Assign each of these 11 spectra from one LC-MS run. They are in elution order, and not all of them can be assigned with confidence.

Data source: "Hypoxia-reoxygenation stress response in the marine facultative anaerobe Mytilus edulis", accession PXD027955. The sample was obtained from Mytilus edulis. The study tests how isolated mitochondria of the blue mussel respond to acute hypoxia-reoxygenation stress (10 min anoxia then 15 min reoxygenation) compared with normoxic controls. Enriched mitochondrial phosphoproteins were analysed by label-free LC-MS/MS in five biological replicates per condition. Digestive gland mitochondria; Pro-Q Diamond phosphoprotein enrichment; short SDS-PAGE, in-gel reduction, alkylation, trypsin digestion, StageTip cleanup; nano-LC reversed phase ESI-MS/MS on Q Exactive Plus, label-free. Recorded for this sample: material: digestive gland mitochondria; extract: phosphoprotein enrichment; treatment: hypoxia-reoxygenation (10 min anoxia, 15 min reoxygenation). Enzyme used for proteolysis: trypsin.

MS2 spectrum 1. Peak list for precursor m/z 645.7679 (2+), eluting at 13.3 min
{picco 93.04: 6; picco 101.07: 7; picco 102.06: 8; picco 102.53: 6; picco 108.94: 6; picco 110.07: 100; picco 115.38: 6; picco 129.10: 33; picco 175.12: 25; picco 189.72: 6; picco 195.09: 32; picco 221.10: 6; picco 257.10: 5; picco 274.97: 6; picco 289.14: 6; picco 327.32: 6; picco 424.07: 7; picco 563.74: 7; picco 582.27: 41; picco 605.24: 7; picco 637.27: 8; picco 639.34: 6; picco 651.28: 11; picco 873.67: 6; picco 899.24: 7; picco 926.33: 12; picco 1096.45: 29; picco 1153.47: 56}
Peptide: HGGIC[+57.0215]DC[+71.0371]QSSR
Match confidence: 70%
Close rivals: another sequence or form, probability 30%
Fragment ions:
y1 175.12
y5 651.28
y7 926.33
y9 1096.45
y10 1153.47
b2 195.09
immonium Q 101.07
immonium H 110.07

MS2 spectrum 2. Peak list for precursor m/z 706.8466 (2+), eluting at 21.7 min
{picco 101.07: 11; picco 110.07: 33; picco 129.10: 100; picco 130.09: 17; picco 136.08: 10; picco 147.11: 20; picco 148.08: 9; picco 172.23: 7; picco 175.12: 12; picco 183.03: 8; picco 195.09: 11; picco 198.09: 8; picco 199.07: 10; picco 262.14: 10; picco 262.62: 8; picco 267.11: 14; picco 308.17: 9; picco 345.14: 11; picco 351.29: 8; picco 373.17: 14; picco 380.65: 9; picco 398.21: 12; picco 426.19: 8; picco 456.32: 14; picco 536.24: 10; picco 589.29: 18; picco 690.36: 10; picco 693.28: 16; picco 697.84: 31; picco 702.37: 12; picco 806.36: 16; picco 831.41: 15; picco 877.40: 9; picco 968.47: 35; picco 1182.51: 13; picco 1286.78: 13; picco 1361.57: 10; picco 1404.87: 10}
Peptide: QSEVHEIAQQDK selected as M+1
Match confidence: 99%
Fragment ions:
y1 147.11
y2 262.14
y5 589.29
y6 702.37
y7 831.41
y8 968.47
b3 345.14
y1-18 129.10
y1-17 130.09
y3-17 373.17
b2-18 198.09
b2-17 199.07
b4-18 426.19
b6-17 693.28
b7-17 806.36
b8-17 877.40
a1 101.07
prec-17^2 697.84
int. HE 267.11
immonium H 110.07

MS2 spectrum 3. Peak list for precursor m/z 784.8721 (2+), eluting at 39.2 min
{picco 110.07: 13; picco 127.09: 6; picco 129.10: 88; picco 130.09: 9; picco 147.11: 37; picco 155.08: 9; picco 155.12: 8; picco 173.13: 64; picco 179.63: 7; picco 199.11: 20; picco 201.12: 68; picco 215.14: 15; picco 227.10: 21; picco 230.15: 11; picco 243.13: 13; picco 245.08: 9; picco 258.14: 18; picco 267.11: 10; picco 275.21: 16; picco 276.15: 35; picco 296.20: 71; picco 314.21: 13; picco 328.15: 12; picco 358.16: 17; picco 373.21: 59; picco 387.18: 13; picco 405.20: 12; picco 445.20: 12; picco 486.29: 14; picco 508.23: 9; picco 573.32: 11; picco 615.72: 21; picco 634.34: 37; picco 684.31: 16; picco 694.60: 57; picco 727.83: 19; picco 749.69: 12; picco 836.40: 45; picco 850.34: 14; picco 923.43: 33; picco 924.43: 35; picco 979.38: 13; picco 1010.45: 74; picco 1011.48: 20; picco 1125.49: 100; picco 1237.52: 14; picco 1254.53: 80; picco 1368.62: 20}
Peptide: LSLEDSSSDTKEEK selected as M+1
Match confidence: 99%
Fragment ions:
y1 147.11
y2 276.15
y3 405.20
y5 634.34
y7 836.40
y8 923.43
y9 1010.45
y10 1125.49
y11 1254.53
y12^2 684.31
y13^2 727.83
b2 201.12
b3 314.21
y1-18 129.10
y1-17 130.09
y2-18 258.14
y3-18 387.18
y11-17 1237.52
b3-18 296.20
a2 173.13
int. LE-28 215.14
int. TK 230.15
int. LE 243.13
int. ED 245.08
int. LED 358.16
int. SLED 445.20
y8 isotope 924.43

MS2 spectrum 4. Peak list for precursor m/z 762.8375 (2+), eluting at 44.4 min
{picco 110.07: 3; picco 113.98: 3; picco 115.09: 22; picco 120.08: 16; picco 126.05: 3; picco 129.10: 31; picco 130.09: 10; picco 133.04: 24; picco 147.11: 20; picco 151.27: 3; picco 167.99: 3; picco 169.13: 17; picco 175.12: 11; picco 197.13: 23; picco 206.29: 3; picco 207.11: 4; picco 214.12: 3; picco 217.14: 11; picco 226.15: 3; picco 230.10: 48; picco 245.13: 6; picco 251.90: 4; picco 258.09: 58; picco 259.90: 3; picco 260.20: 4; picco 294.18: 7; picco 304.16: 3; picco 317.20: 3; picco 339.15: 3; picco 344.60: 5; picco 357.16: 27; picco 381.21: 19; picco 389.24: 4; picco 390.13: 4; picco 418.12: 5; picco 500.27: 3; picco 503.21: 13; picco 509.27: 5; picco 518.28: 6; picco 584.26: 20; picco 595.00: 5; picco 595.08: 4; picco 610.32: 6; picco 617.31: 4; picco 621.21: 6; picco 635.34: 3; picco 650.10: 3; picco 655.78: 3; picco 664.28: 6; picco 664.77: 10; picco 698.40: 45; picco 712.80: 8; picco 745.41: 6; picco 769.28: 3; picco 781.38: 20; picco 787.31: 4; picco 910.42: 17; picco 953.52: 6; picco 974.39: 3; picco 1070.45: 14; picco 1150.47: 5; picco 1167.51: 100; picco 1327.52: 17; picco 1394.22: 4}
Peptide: VPC[+57.0215]PC[+57.0215]EGNTQSFK selected as M+1
Match confidence: 99%
Fragment ions:
y1 147.11
y2 294.18
y3 381.21
y4 509.27
y5 610.32
y7 781.38
y8 910.42
y9 1070.45
y10 1167.51
y10^2 584.26
y11 1327.52
y11^2 664.28
y12^2 712.80
b2 197.13
b3 357.16
y1-18 129.10
y1-17 130.09
y10-17 1150.47
b3-18 339.15
a2 169.13
int. PC[+57.0215]-28 230.10
int. PC[+57.0215] 258.09
int. C[+57.0215]PC[+57.0215] 418.12
immonium F 120.08
immonium C(cam) 133.04
y11^2 isotope 664.77

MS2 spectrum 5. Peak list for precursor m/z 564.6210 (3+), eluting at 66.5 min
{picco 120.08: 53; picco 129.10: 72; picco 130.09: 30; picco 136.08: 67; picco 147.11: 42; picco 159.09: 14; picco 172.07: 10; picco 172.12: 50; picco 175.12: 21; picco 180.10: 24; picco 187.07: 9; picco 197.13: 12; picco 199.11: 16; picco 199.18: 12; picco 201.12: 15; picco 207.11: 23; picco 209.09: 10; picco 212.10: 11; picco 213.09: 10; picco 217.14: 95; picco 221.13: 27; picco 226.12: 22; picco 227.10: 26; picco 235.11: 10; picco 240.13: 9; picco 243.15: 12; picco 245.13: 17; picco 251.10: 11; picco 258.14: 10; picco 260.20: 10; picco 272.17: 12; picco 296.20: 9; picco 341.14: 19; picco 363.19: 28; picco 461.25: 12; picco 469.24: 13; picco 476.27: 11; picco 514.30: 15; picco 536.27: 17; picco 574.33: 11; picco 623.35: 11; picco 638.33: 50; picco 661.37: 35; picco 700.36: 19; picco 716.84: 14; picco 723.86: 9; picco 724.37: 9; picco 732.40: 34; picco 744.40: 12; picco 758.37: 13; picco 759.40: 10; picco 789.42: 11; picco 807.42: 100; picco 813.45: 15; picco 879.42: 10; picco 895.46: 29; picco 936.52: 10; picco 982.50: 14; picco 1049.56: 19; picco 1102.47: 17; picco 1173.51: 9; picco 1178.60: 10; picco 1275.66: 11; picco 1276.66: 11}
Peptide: MLGNPENKPSFLSEK selected as M+1
Match confidence: 99%
Fragment ions:
y1 147.11
y3 363.19
y4 476.27
y7 807.42
y9 1049.56
y10 1178.60
y11 1275.66
y11^2 638.33
y13^2 723.86
b2 245.13
y1-18 129.10
y1-17 130.09
y2-18 258.14
y7-18 789.42
a2 217.14
int. NPE 341.14
int. PENK 469.24
immonium F 120.08
y13^2 isotope 724.37
y11 isotope 1276.66

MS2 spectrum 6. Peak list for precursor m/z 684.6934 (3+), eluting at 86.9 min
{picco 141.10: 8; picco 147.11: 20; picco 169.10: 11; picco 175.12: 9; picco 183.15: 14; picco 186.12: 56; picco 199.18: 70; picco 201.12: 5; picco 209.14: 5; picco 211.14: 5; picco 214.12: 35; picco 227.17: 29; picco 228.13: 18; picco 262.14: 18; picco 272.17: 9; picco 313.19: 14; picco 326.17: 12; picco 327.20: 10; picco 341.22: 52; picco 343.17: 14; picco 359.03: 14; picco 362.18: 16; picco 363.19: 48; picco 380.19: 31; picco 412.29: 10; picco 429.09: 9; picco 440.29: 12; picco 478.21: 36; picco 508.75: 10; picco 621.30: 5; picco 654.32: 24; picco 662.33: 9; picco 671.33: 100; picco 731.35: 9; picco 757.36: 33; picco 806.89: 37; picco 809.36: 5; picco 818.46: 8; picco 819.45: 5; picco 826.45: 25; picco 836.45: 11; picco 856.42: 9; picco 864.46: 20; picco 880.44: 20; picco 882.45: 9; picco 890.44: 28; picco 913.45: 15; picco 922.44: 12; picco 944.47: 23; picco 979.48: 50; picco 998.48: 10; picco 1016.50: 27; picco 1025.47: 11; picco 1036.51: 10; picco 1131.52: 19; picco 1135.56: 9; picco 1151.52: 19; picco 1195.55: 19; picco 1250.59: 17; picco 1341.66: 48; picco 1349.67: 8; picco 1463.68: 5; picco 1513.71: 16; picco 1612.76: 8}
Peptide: IINVVGDPIDERGPVN[+0.9840]TDK
Match confidence: 99%
Fragment ions:
y1 147.11
y2 262.14
y3 363.19
y4 478.21
y7 731.35
y9 1016.50
y9^2 508.75
y10 1131.52
y12 1341.66
y12^2 671.33
y14 1513.71
y14^2 757.36
y15 1612.76
y15^2 806.89
y16^2 856.42
y17^2 913.45
b2 227.17
b3 341.22
b4 440.29
y9-18 998.48
y12-18^2 662.33
b18-18^2 944.47
a2 199.18
a4 412.29
int. PI-28 183.15
int. NV-28 186.12
int. PI 211.14
int. NV 214.12
int. IN 228.13
int. NVV 313.19
int. DPI 326.17
int. INV 327.20
int. ERG 343.17

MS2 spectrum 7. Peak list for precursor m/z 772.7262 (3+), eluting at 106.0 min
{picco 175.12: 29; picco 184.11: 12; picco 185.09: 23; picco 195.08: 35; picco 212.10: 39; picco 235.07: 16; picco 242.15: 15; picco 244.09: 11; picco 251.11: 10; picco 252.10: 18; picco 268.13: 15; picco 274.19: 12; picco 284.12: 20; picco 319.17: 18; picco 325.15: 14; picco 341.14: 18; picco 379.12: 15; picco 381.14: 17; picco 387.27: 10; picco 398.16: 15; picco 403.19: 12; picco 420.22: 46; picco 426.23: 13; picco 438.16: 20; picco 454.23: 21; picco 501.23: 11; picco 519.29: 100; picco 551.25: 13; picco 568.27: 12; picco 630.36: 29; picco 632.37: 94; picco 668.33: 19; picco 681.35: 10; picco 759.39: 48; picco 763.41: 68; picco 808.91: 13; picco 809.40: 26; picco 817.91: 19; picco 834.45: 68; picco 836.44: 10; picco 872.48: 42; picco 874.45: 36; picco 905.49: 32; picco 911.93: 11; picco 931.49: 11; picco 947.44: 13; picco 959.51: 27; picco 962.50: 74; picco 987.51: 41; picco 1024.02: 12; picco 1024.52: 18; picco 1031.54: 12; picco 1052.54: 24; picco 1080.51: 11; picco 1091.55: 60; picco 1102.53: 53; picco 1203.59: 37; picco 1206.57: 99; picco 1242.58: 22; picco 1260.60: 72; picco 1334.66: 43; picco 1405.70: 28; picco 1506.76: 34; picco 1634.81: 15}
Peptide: NPGEGIIQTAKDEGAAMIVTGSR selected as M+1
Match confidence: 99%
Fragment ions:
y1 175.12
y3 319.17
y4 420.22
y5 519.29
y6 632.37
y7 763.41
y8 834.45
y9 905.49
y10 962.50
y11 1091.55
y12 1206.57
y13 1334.66
y14 1405.70
y15 1506.76
y16 1634.81
y16^2 817.91
y17^2 874.45
y19^2 959.51
y20^2 1024.02
y21^2 1052.54
b2 212.10
b4 398.16
b6 568.27
b7 681.35
b8 809.40
y4-17 403.19
y16-18^2 808.91
b2-17 195.08
b3-18 251.11
b3-17 252.10
b4-17 381.14
b5-17 438.16
b6-17 551.25
b13-18^2 668.33
a2 184.11
int. IQ 242.15
int. GEG 244.09
int. PGE 284.12
int. PGEG 341.14
int. PGEGI 454.23
y20^2 isotope 1024.52

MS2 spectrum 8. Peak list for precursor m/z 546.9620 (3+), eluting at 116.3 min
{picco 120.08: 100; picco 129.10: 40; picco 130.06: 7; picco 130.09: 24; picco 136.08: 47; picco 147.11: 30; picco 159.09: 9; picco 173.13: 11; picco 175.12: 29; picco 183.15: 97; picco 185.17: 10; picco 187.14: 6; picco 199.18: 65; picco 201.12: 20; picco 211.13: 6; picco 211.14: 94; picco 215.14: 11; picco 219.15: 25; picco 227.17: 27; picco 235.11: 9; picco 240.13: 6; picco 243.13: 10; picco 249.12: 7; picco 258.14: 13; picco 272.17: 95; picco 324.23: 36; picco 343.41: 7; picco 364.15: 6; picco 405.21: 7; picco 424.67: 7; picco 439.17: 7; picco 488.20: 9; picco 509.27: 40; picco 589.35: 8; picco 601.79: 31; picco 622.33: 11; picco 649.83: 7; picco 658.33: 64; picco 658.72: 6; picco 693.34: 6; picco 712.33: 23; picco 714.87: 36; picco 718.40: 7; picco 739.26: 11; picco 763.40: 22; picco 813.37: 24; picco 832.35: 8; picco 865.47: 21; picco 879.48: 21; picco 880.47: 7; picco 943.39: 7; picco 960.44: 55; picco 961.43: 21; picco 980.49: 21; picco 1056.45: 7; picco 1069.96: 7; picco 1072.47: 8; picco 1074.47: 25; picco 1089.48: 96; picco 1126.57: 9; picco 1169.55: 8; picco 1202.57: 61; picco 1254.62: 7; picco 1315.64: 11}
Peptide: LPLIIEFTQESAQK plus a sodium ion in place of a proton (+21.982 Da), site not determined
Match confidence: 90%
Fragment ions:
y1 147.11
y6 712.33
y7 813.37
y8 960.44
y9 1089.48
y10 1202.57
y10^2 601.79
y11 1315.64
y11^2 658.33
y12^2 714.87
y13^2 763.40
y13^3 509.27
b2 211.14
b3 324.23
y1-18 129.10
y1-17 130.09
y2-17 258.14
a2 183.15
int. LI-28 199.18
int. IE-28 215.14
int. LI 227.17
int. IE 243.13
int. FT 249.12
immonium F 120.08

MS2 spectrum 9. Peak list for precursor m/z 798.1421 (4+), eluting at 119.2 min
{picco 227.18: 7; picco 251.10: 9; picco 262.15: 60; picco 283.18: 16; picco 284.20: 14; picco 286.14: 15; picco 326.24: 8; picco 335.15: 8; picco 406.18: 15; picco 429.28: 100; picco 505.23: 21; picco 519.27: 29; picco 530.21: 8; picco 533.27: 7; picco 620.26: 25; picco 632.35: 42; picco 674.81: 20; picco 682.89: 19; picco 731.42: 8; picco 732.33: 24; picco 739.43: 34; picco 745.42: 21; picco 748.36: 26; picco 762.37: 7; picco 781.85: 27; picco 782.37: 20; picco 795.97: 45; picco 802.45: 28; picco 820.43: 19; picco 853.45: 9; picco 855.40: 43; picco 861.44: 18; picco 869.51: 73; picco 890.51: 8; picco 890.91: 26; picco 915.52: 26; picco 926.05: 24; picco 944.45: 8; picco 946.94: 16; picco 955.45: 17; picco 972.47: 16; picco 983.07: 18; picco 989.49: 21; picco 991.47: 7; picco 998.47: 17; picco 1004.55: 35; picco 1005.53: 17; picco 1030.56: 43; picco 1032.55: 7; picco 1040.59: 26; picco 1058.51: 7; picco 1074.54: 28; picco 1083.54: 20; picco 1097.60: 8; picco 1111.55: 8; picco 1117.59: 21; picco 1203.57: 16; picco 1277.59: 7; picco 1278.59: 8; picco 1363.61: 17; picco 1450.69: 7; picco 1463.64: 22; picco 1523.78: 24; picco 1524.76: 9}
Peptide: KFQEVIGIDYSQAFVDAC[+57.0215]QQLKDQDSR selected as M+1
Match confidence: 99%
Fragment ions:
y2 262.15
y4 505.23
y5 620.26
y6 748.36
y7 861.44
y8 989.49
y10 1277.59
y11^2 674.81
y12 1463.64
y12^2 732.33
y13^2 781.85
y14^2 855.40
y15^2 890.91
y17^2 998.47
b4 533.27
b5 632.35
b6 745.42
b7 802.45
b8 915.52
b9 1030.56
y8-17 972.47
int. IGI 284.20
int. GID 286.14
y10 isotope 1278.59

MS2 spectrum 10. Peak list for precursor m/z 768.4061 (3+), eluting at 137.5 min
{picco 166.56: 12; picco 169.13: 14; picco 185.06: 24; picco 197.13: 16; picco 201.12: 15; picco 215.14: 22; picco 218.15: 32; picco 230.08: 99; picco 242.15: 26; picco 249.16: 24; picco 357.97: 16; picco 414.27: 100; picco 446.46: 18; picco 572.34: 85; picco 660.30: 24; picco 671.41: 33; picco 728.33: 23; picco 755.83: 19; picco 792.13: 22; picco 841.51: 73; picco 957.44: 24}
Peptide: DNLGGGDVTQIDYLGLVGTPVAK selected as M+1
Match confidence: 90%
Fragment ions:
y2 218.15
y4 414.27
y6 572.34
y7 671.41
y9 841.51
b2 230.08
b8 728.33
b10 957.44
y2-17 201.12
y5-18^2 249.16
int. PV-28 169.13
int. PV 197.13
int. QI 242.15

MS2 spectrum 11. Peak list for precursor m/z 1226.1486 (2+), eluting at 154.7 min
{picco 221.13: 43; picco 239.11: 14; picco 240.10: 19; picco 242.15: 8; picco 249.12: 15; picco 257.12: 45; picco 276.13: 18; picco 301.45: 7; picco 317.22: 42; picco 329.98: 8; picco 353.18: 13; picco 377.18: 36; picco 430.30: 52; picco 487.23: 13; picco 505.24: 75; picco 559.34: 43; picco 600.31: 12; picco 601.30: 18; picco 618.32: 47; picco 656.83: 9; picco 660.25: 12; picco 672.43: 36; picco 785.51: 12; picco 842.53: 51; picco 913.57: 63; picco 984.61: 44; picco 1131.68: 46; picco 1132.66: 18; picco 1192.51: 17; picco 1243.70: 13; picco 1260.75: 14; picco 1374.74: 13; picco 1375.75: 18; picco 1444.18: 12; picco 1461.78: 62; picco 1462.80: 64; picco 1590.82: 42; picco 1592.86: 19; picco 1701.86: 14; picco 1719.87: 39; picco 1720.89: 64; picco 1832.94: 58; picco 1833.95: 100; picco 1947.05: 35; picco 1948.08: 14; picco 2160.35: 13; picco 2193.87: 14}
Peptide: TFQQILEESDQFAAGLLELGIK selected as M+1
Match confidence: 99%
Fragment ions:
y3 317.22
y4 430.30
y5 559.34
y6 672.43
y7 785.51
y8 842.53
y9 913.57
y10 984.61
y11 1131.68
y13 1374.74
y14 1461.78
y15 1590.82
y16 1719.87
y17 1832.94
b2 249.12
b3 377.18
b4 505.24
b5 618.32
y16-18 1701.86
b4-18 487.23
b5-18 600.31
b5-17 601.30
a2 221.13
int. QI 242.15
int. QQ 257.12
int. FQ 276.13
y13 isotope 1375.75
y17 isotope 1833.95